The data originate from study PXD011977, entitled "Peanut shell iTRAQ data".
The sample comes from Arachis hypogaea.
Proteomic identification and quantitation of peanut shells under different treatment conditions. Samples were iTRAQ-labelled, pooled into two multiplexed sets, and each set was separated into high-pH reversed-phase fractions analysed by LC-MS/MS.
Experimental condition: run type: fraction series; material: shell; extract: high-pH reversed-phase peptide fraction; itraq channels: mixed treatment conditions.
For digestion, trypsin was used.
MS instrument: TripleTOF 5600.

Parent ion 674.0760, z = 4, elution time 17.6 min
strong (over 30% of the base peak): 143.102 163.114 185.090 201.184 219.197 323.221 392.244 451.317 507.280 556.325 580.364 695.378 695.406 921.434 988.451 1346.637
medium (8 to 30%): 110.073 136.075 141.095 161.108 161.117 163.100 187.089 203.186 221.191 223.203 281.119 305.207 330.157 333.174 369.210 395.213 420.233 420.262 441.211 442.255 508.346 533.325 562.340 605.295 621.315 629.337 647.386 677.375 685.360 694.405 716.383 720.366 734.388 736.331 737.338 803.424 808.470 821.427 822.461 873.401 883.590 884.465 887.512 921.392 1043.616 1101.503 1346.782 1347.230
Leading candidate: [iTRAQ8plex]-SDNDGQMTTVTTMQAIN[Deamidated]EK[iTRAQ8plex]
Estimated confidence: highly likely
Modifications: an iTRAQ 8-plex tag on the N-terminus, deamidation on N17 and an iTRAQ 8-plex tag on K19; Formula: C96[13C]14H185N29[15N]2O42S2; Calculated mass: 2692.3145 Da; Intensity explained: 26%; Protein: Ras GTPase-activating protein-binding protein (Ahy_B01g056636, A0A445AZ83); Residues: 49-67; Protein's organism: Arachis hypogaea; Measured neutral mass: 2692.275 Da; Residues whose order the peaks leave open: G5-Q6, T8-A15
Ion assignments: 392.24 (b1), 451.32 (y1), 507.28 (b2), 562.34 (y2-18), 580.36 (y2), 621.32 (b3), 677.38 (y3-18), 695.38 (y3), 736.33 (b4), 808.47 (y4), 821.43 (y12^2), 921.43 (b6)